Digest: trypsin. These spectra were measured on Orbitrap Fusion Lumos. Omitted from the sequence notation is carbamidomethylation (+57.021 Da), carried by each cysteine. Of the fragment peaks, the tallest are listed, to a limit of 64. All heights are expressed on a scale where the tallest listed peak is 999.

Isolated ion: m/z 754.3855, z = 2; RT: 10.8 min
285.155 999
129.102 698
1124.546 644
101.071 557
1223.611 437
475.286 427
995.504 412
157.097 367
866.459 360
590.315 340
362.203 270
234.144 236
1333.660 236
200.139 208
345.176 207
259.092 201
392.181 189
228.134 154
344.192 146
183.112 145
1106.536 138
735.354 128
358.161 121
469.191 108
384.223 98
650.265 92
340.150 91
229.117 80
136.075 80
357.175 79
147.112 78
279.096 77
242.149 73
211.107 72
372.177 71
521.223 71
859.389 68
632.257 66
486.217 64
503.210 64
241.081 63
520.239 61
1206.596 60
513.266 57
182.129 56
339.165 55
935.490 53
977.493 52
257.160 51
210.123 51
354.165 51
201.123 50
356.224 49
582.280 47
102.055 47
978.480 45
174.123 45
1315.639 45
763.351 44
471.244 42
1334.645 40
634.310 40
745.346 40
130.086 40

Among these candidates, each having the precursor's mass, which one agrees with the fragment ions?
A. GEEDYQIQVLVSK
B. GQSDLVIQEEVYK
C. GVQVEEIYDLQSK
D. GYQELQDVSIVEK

Answer: C, GVQVEEIYDLQSK.

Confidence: very high, 99%
Peaks accounted for:
m/z 147.112: y1
m/z 234.144: y2
m/z 362.203: y3
m/z 475.286: y4
m/z 590.315: y5
m/z 866.459: y7
m/z 995.504: y8
m/z 1124.546: y9
m/z 1223.611: y10
m/z 157.097: b2
m/z 285.155: b3
m/z 384.223: b4
m/z 513.266: b5
m/z 130.086: y1-NH3
m/z 344.192: y3-H2O
m/z 345.176: y3-NH3
m/z 977.493: y8-H2O
m/z 978.480: y8-NH3
m/z 1106.536: y9-H2O
m/z 1206.596: y10-NH3
m/z 1333.660: y11-H2O
m/z 1334.645: y11-NH3
m/z 129.102: a2
m/z 257.160: a3
m/z 200.139: internal-VQ-CO
m/z 201.123: internal-VE-CO
m/z 211.107: internal-VE-H2O
m/z 228.134: internal-VQ
m/z 229.117: internal-VE
m/z 241.081: internal-EE-H2O
m/z 242.149: internal-LQ
m/z 259.092: internal-EE
m/z 279.096: internal-YD
m/z 339.165: internal-QVE-H2O
m/z 340.150: internal-VEE-H2O
m/z 354.165: internal-EEI-H2O
m/z 357.175: internal-QVE
m/z 358.161: internal-VEE
m/z 372.177: internal-EEI
m/z 392.181: internal-IYD
m/z 471.244: internal-VEEI
m/z 486.217: internal-QVEE
m/z 520.239: internal-YDLQ
m/z 521.223: internal-EIYD
m/z 101.071: immonium Q
m/z 102.055: immonium E
m/z 136.075: immonium Y